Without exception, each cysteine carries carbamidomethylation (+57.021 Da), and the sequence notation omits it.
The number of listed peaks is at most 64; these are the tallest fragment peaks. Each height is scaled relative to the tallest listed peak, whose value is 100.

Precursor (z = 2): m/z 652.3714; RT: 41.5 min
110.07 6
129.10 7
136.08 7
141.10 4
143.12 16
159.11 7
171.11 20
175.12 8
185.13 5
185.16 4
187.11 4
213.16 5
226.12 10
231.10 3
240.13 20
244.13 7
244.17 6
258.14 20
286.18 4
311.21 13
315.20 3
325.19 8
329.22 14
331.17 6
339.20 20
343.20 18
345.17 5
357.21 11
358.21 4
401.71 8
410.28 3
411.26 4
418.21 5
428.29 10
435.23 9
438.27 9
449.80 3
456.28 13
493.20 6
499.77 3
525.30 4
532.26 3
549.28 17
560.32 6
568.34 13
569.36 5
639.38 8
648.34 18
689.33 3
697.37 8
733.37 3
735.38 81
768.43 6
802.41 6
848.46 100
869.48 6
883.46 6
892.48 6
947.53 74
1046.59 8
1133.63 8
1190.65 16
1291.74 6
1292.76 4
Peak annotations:
Imm-Y: 136.08
a2+: 143.12
int. SV-CO: 159.11
b2+: 171.11
y1+: 175.12
int. VI-CO: 185.16
int. SV: 187.11
int. VI: 213.16
int. GSV-H2O: 226.12
b3-H2O+: 240.13
int. GSV: 244.13
b3+: 258.14
int. SVV: 286.18
a4+: 329.22
b4-H2O+: 339.20
int. GSVV: 343.20
b4+: 357.21
y3-NH3+: 418.21
a5+: 428.29
y3+: 435.23
b5-H2O+: 438.27
b5+: 456.28
y4+: 549.28
y5+: 648.34
y6+: 735.38
y7+: 848.46
y8+: 947.53
y9+: 1046.59
y10+: 1133.63
y11+: 1190.65
Putative IDs:
1) IGSVVISVNPYR (99%)
Molecular formula: C59H98N16O17
Theoretical neutral mass: 1302.7296 Da
Matched intensity: 75%
Bonds covered: 10 of 11
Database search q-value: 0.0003
Source protein: Unconventional myosin-Ib (MYO1B, O43795)
Residues: 48-59
Protein's organism: Homo sapiens
Observed mass: 1302.728 Da
Order taken from the database: P10-Y11

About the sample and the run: Sample organism: Homo sapiens. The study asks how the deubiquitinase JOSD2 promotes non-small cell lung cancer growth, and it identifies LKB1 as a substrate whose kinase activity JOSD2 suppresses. Recorded for this sample: material: cell lysate affinity pull-down. Digestion was done with trypsin. Fragment spectra were generated by HCD and measured on Q Exactive Plus.